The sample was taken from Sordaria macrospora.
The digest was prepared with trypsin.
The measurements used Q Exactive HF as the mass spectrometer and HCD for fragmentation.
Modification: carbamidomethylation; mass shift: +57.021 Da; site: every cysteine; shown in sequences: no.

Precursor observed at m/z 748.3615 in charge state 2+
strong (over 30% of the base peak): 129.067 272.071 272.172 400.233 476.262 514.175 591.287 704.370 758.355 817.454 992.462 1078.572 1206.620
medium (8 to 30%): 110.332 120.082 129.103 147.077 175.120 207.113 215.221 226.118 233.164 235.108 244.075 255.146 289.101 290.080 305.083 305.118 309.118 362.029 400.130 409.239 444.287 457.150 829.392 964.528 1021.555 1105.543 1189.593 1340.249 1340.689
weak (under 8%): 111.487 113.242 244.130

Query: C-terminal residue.
The residue is arginine (R).

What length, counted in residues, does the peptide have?
It contains 13 residues.

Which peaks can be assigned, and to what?
- F immonium, 120.082
- y1, 175.120
- y2-NH3, 255.146
- b2-H2O, 272.071
- y2, 272.172
- b2, 290.080
- b3-H2O, 400.130
- y7-H2O++, 400.233
- y7++, 409.239
- b4-H2O, 457.150
- y4, 476.262
- b5-H2O, 514.175
- y5, 591.287
- y6, 704.370
- y7, 817.454
- y8, 964.528
- y9, 1021.555
- y10, 1078.572
- y11-NH3, 1189.593
- y11, 1206.620

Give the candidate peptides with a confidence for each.
- ECQGGFILDGFPR (90%)

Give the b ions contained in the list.
b2.

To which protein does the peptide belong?
Adenylate kinase (ADK1, A0A8S9A1C4), residues 117 to 129.

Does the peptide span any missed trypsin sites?
None present.

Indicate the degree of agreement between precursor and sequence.
+10.6 ppm, based on a calculated m/z of 748.3536.